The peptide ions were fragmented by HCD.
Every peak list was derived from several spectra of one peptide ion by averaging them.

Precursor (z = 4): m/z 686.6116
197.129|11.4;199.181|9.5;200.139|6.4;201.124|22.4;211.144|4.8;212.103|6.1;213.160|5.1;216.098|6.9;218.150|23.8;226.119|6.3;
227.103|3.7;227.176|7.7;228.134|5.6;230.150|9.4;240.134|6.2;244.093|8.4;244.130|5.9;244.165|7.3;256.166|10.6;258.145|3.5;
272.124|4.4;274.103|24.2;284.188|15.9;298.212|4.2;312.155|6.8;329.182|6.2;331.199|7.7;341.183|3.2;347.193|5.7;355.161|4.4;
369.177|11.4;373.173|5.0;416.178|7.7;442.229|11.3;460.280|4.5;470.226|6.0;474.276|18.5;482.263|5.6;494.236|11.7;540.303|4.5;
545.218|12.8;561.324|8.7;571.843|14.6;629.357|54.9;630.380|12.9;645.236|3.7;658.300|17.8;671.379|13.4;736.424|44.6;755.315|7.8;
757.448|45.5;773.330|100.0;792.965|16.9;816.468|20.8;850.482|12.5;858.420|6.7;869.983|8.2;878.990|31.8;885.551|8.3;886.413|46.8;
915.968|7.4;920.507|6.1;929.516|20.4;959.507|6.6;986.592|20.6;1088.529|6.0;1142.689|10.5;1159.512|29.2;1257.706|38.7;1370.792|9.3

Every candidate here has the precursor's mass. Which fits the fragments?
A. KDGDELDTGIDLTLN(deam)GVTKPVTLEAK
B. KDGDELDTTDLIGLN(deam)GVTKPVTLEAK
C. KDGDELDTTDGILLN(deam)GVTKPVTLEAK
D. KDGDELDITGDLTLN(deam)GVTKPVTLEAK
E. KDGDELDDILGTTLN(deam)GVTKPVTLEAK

D, peptide KDGDELDITGDLTLN(deam)GVTKPVTLEAK. Matched fragment ions of the b and y series: 21 for A, 17 for B, 17 for C, 25 for D and 18 for E.

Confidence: high, 99%
Fragment ions:
  197.129 int(PV)
  200.139 y(2)-H2O
  201.124 y(2)-NH3
  218.150 y(2)
  226.119 b(2)-H2O
  227.103 b(2)-NH3
  230.150 int(TK)
  240.134 int(GVT-H2O)
  244.130 b(2)
  258.145 int(GVT)
  272.124 int(N(deam)GV)
  274.103 int(TGD)
  329.182 y(3)-H2O
  347.193 y(3)
  373.173 int(N(deam)GVT)
  416.178 b(4)
  460.280 y(4)
  494.236 b(9) 2+
  540.303 int(PVTLE)
  545.218 b(5)
  561.324 y(5)
  571.843 y(11) 2+
  629.357 y(12) 2+
  658.300 b(6)
  736.424 y(14) 2+
  755.315 b(7)-H2O
  757.448 y(7)
  773.330 b(7)
  792.965 y(15) 2+
  850.482 y(16) 2+
  858.420 a(8)
  869.983 y(17)-H2O 2+
  878.990 y(17) 2+
  885.551 y(8)
  886.413 b(8)
  920.507 y(18)-H2O 2+
  929.516 y(18) 2+
  986.592 y(9)
  1142.689 y(11)
  1159.512 b(11)
  1257.706 y(12)
  1370.792 y(13)